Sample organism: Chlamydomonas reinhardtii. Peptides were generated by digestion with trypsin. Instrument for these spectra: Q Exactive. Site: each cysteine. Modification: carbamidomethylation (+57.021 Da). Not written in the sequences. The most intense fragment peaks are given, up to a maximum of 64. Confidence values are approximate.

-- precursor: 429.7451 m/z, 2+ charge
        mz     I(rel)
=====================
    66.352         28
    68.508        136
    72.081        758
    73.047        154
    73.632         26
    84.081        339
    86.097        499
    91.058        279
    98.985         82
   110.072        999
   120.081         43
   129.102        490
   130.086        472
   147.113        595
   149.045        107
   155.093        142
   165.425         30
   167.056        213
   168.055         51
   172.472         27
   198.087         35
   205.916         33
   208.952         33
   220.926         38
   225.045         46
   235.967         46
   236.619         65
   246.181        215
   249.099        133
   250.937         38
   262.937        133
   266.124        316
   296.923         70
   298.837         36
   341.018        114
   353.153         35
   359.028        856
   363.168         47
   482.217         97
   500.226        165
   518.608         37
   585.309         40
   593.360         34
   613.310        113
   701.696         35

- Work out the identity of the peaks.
  147.11 → y1
246.18 → y2
593.36 → y5
266.12 → b2
353.15 → b3
500.23 → b4
613.31 → b5
129.10 → y1-H2O
130.09 → y1-NH3
249.10 → b2-NH3
482.22 → b4-H2O
363.17 → internal QSF
72.08 → immonium V
84.08 → immonium K-NH3
86.10 → immonium L/I
110.07 → immonium H
120.08 → immonium F

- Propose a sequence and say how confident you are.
  HQSFIVK, 0.95

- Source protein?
  Uncharacterized protein (CHLRE_08g360900v5, A8J493), residues 53 to 59.

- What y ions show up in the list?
  y1, y2 and y5.